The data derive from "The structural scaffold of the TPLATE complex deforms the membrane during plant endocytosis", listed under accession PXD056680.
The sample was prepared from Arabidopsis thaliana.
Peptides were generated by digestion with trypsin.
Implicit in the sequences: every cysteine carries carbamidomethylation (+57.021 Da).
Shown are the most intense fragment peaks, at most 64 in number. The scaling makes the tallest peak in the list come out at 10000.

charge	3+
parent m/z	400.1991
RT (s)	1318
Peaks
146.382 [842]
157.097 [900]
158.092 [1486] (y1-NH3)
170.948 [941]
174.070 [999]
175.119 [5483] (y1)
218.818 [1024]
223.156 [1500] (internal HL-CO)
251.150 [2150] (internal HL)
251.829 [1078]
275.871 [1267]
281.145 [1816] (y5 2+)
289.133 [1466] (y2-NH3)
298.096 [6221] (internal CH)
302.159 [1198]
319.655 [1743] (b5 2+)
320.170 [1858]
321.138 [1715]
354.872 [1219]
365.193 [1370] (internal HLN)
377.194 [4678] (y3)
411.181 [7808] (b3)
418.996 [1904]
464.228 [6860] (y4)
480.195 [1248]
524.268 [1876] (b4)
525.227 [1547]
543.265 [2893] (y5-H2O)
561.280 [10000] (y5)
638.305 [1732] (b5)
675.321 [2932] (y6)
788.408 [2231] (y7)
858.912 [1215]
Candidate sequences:
#1 ICHLNPSAMR | high, 99%
Explained intensity: 77%
Bond coverage: 6 of 9
Termini: one end was not made by the enzyme
Order not shown by the fragments: I1-H3, A8-M9